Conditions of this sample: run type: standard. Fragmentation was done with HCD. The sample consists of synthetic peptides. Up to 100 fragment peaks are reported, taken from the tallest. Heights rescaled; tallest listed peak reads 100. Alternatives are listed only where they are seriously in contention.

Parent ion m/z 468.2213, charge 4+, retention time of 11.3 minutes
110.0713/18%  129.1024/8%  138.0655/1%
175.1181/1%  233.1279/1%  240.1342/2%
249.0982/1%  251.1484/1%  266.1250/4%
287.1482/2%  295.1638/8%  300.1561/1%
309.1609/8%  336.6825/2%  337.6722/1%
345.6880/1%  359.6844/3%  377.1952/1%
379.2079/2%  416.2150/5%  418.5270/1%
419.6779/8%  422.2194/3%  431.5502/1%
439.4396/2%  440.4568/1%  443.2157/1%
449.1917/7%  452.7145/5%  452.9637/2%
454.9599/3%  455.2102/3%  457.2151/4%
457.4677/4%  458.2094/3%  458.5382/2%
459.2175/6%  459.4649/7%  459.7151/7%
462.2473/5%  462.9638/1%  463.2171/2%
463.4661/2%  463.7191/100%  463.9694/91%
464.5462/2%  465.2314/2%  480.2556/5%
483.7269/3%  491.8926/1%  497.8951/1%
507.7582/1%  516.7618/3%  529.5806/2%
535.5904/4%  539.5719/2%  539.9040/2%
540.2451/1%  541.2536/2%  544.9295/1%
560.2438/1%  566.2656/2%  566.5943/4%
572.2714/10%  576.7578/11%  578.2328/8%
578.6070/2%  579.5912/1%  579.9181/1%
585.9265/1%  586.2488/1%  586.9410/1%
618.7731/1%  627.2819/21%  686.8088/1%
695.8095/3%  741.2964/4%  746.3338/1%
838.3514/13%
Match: HQITHTGEKPYEC(cam)NR
Conf.: confident
Modified residues: carbamidomethylation on C13 | Formula: C78H120N26O26S | Theoretical neutral mass: 1868.8588 Da | Precursor mass error: -1.4 ppm | Intensity explained: 74% | Precursor neutral mass: 1868.856 Da | Stretches of unproven order: H1-Q2, G7-E8, C13-N14
Fragment assignments: Imm-H at 110.0713, y1 at 175.1181, b2-NH3 at 249.0982, b2 at 266.1250, b5-H2O²⁺ at 300.1561, b5²⁺ at 309.1609, b6²⁺ at 359.6844, b10³⁺ at 377.1952, b3 at 379.2079, TGEK internal at 416.2150, y10³⁺ at 418.5270, y6²⁺ at 419.6779, b11³⁺ at 431.5502, y3 at 449.1917, b8²⁺ at 452.7145, b4-H2O at 462.2473, precursor-H2O⁴⁺ at 463.7191, precursor-NH3⁴⁺ at 463.9694, b4 at 480.2556, y7²⁺ at 483.7269, y12³⁺ at 497.8951, b9-H2O²⁺ at 507.7582, b9²⁺ at 516.7618, y13³⁺ at 535.5904, y9²⁺ at 576.7578, y4 at 578.2328, y10-NH3²⁺ at 618.7731, y10²⁺ at 627.2819, y11-H2O²⁺ at 686.8088, y11²⁺ at 695.8095, y5 at 741.2964, y12²⁺ at 746.3338, y6 at 838.3514